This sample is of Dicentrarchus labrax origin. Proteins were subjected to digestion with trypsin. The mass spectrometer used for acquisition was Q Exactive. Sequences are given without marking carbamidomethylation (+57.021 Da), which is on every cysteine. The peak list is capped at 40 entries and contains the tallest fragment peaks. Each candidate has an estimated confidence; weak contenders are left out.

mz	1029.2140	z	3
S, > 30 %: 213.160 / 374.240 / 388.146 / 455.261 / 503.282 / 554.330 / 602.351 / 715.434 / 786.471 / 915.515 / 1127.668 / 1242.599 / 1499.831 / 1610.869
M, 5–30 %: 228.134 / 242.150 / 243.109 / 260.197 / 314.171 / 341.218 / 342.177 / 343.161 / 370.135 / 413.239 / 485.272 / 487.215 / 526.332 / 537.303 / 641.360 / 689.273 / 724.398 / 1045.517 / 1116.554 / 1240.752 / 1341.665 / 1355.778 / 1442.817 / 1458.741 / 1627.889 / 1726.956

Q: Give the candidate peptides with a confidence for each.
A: VLQNVSTSTDAGSVVQGSDLVLEAIVENLK
Match confidence: secure
Runners-up: none in contention

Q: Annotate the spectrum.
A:
b2	213.160
int. VQ	228.134
int. LQ	242.150
int. QN	243.109
y2	260.197
int. LEA	314.171
b3	341.218
int. QNV	342.177
int. VEN	343.161
y3	374.240
int. QGSD	388.146
int. VLEA	413.239
b4	455.261
y4-H2O	485.272
y4	503.282
a5	526.332
b5-NH3	537.303
b5	554.330
y5	602.351
b6	641.360
y6	715.434
b7-H2O	724.398
y7	786.471
y8	915.515
b10	1045.517
b11	1116.554
y10	1127.668
y11	1240.752
b13-H2O	1242.599
b14-H2O	1341.665
y12	1355.778
y13	1442.817
b15	1458.741
y14	1499.831
y15-NH3	1610.869
y15	1627.889
y16	1726.956

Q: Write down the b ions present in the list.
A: b2, b3, b4, b5, b6, b10, b11 and b15.

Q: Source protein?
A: Hydroxyacyl-coenzyme A dehydrogenase, mitochondrial (hadh, A0A8C4ENF5), residues 91 to 120.

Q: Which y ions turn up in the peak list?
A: y2, y3, y4, y5, y6, y7, y8, y10, y11, y12, y13, y14, y15 and y16.